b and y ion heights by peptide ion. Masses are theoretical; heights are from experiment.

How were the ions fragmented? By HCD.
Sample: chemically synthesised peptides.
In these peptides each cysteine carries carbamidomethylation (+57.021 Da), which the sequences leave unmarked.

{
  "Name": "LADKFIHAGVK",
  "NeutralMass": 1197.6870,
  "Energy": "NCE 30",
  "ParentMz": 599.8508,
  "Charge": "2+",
  "m_z": [147.1128,185.1284,246.1812,300.1554,303.2027,374.2398,428.2504,450.2767,477.2638,507.7902,511.2987,526.7980,543.3087,575.3188,624.3828,688.4028,771.4512,896.4988,1014.5731,1052.5887],
  "rel": [60,29,8,30,7,29,14,16,26,67,42,8,66,20,56,7,100,5,47,15],
  "ion": ["y1","b2","y2","b3","y3","y4","b4","y8^2","b9^2","y9^2","y5","b10^2","y10^2","b5","y6","b6","y7","b8","y9","b10"]
}

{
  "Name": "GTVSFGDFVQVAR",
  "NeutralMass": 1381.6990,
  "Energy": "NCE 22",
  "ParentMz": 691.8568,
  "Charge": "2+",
  "m_z": [159.0764,175.1190,246.1561,258.1448,345.1768,345.2245,446.2378,473.2831,492.2453,519.7720,549.2667,563.2880,572.3515,612.8222,663.3461,664.2937,719.4199,811.3621,834.4468,891.4683,910.4305,1038.5367,1125.5687,1137.5575,1208.5946,1224.6372],
  "rel": [4,9,17,9,23,12,5,25,10,7,4,20,17,26,2,8,14,4,17,100,5,44,50,4,2,3],
  "ion": ["b2","y1","y2","b3","b4","y3","y8^2","y4","b5","y9^2","b6","y10^2","y5","y11^2","y12^2","b7","y6","b8","y7","y8","b9","y9","y10","b11","b12","y11"]
}

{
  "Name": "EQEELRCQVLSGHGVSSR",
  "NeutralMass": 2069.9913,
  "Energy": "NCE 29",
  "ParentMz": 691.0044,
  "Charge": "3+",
  "m_z": [175.1190,258.1085,262.1510,321.6695,349.1830,350.1803,387.1510,393.6963,448.2514,450.2383,473.2084,499.7725,505.2729,537.2377,586.7719,642.3318,643.3139,643.8171,686.8299,699.3533,721.8677,778.4097,783.8701,785.3788,786.3853,812.3808,842.9310,861.9150,899.4694,907.4523,945.4095,971.4816,998.5378,1073.4680,1172.5365,1285.6205,1286.6270,1372.6526,1429.6740],
  "rel": [8,17,2,29,7,16,3,27,9,16,4,5,60,20,17,35,10,4,4,37,16,17,5,3,100,9,24,4,58,74,5,3,7,15,19,8,6,5,10],
  "ion": ["y1","b2","y2","y6^2","y3","y7^2","b3","y8^2","y4","y9^2","b7^2","y10^2","y5","b8^2","b9^2","y6","b10^2","y12^2","b11^2","y7","y13^2","y14^2","b13^2","b6","y8","b14^2","y15^2","b15^2","y9","y16^2","b7","y17^2","y10","b8","b9","b10","y12","b11","b12"]
}